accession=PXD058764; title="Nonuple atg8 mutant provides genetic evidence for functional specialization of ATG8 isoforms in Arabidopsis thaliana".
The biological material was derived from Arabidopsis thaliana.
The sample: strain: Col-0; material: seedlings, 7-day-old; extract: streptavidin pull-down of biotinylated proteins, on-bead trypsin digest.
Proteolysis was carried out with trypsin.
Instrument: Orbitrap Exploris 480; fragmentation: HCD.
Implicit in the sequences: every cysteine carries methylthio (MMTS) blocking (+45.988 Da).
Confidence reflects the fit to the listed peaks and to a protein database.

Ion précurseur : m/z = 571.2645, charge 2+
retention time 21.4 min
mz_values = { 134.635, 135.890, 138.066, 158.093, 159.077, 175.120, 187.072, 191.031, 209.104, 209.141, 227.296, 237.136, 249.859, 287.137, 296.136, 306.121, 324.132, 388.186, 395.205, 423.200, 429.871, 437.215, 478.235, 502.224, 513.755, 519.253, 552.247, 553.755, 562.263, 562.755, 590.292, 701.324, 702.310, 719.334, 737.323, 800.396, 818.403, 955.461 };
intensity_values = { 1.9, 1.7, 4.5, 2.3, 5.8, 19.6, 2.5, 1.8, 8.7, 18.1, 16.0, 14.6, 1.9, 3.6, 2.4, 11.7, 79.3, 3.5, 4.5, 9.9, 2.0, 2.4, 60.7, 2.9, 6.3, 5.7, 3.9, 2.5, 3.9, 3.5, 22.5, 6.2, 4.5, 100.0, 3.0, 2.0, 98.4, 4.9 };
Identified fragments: y1 +R 175.120 | y4 +NTE 519.253 | y5 +A 590.292 | y6 +E 719.334 | y7 +V 818.403 | y8 +H 955.461 | y8++ 478.235 | y9++ +A 513.755 | b2 +DA 187.072 | b3 +H 324.132 | b4 +V 423.200 | b5 +E 552.247 | b7 +AN 737.323 | y1-NH3 158.093 | y2-NH3 287.137 | y3-NH3 388.186 | y4-NH3 502.224 | y6-H2O 701.324 | y6-NH3 702.310 | y7-H2O 800.396 | b3-H2O 306.121 | a2 159.077 | a3 296.136 | a4 395.205 | p-H2O++ 562.263 | p-NH3++ 562.755 | AH internal 209.104 | HV-CO internal 209.141 | HV internal 237.136 | AHVE internal 437.215
Leading candidate: DAHVEANTER
How sure: 0.99
Close rivals: -
Monoisotopic mass: 1140.5160 Da | Matched intensity: 94% | Precursor neutral mass: 1140.514 Da | Residues whose order the peaks leave open: T8-E9